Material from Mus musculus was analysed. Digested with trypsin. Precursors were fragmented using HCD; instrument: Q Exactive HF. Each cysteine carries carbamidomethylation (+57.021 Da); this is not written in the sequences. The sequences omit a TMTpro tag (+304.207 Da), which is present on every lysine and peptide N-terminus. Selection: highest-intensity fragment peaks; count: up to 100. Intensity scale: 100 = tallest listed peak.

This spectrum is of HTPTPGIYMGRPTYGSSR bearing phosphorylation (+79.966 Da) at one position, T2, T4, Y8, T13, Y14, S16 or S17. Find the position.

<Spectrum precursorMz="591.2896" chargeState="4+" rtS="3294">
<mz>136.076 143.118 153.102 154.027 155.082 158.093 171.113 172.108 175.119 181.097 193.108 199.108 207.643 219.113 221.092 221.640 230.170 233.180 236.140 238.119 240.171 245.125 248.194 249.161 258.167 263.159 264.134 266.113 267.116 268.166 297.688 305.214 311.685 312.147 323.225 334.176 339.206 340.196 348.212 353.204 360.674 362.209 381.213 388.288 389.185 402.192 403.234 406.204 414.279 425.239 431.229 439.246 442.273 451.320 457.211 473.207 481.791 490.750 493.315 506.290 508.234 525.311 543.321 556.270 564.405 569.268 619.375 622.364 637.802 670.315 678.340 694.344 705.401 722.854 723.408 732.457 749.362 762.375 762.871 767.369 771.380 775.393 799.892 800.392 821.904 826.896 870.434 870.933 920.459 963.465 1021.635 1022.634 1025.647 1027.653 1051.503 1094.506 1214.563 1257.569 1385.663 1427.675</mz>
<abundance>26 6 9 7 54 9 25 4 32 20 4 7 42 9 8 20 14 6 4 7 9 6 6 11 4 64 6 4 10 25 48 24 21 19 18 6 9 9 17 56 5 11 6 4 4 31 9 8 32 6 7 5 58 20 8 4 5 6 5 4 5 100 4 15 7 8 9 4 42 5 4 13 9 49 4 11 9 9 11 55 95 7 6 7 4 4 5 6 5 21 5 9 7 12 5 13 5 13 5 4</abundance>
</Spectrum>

T2, not T4, is consistent with b(2)(2+) at 312.147, b(3)(2+) at 360.674 and y(16)(2+) at 870.434. The fragment evidence, y(11)(2+) at 637.802, y(13)(2+) at 722.854 and y(14)(2+) at 771.380, agrees with T2 but not with Y8. The ions y(13)(2+) at 722.854, y(7) at 767.369 and y(14)(2+) at 771.380 fit T2 and not T13. The site is T2: HT[Phospho]PTPGIYMGRPTYGSSR.

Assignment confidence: 99%
Marked peaks:
imm(Y)	136.08
internal-GI-28	143.12
internal-PG	155.08
y(1)-17	158.09
internal-GI	171.11
y(1)	175.12
internal-PT-18	181.10
internal-PT	199.11
internal-YG	221.09
b(1)(2+)	221.64
y(2)-17	245.13
b(2)-98(2+)	263.16
internal-PGI	268.17
intact tag	305.21
b(3)-98(2+)	311.69
b(2)(2+)	312.15
internal-GIY	334.18
b(3)(2+)	360.67
b(4)-98(2+)	362.21
b(4)-18(2+)	402.19
y(4)	406.20
a(1)	414.28
internal-PGIY	431.23
b(6)-98(2+)	439.25
b(1)	442.27
y(9)(2+)	490.75
internal-YMGR	508.23
b(2)-98	525.31
y(10)(2+)	556.27
y(5)	569.27
b(3)-98	622.36
y(11)(2+)	637.80
y(6)	670.32
y(12)(2+)	694.34
y(13)(2+)	722.85
b(4)-98	723.41
y(7)-18	749.36
y(14)-18(2+)	762.38
y(14)-17(2+)	762.87
y(7)	767.37
y(14)(2+)	771.38
y(15)(2+)	821.90
y(16)(2+)	870.43
y(16)(2+) M+1	870.93
y(9)-17	963.47
b(17)(2+)	1094.51
y(11)-17	1257.57
y(13)-17	1427.68